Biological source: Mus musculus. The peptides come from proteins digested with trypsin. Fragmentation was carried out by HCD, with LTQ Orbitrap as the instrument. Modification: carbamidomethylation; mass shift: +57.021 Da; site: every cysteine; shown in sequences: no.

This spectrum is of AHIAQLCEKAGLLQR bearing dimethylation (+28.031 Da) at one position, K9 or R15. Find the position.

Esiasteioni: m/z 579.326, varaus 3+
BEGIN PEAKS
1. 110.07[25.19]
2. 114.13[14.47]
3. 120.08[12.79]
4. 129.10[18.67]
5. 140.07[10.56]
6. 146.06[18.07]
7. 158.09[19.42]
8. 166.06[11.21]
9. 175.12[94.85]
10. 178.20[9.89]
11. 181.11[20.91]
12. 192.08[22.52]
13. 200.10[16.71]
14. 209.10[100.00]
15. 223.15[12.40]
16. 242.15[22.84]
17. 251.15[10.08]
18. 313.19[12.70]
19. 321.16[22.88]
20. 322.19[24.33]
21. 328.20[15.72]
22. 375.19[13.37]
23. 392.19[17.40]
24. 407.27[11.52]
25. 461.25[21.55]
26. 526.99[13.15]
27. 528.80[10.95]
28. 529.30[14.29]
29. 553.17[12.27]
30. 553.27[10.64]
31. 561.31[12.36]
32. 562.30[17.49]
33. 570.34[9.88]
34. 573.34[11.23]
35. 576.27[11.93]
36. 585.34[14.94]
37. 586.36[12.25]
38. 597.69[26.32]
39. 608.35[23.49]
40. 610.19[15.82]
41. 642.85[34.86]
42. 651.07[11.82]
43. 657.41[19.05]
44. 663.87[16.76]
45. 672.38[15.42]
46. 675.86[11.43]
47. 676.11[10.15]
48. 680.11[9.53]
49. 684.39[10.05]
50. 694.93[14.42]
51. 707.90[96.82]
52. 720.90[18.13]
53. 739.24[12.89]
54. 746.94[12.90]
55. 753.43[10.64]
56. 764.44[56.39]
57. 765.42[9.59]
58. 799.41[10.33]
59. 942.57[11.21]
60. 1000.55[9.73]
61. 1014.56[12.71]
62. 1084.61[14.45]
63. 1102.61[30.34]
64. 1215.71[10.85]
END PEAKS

Modification site K9, peptide AHIAQLCEK[+28.0313]AGLLQR. Judged by y1 at 175.12, y5 at 586.36 and y6 at 657.41, the fit is to K9 and not to R15.

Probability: 0.90
Assignments: [(110.07, "imm H"), (158.09, "y1-NH3"), (175.12, "y1"), (181.11, "a2"), (200.10, "internal AQ"), (209.10, "b2"), (223.15, "internal HI-CO"), (242.15, "internal QL"), (251.15, "internal HI"), (313.19, "internal IAQ"), (322.19, "b3"), (407.27, "y7²⁺"), (586.36, "y5"), (608.35, "y10²⁺"), (657.41, "y6"), (663.87, "y11-NH3²⁺"), (672.38, "y11²⁺"), (707.90, "y12²⁺"), (764.44, "y13²⁺"), (942.57, "y8"), (1084.61, "y9-H2O"), (1102.61, "y9")]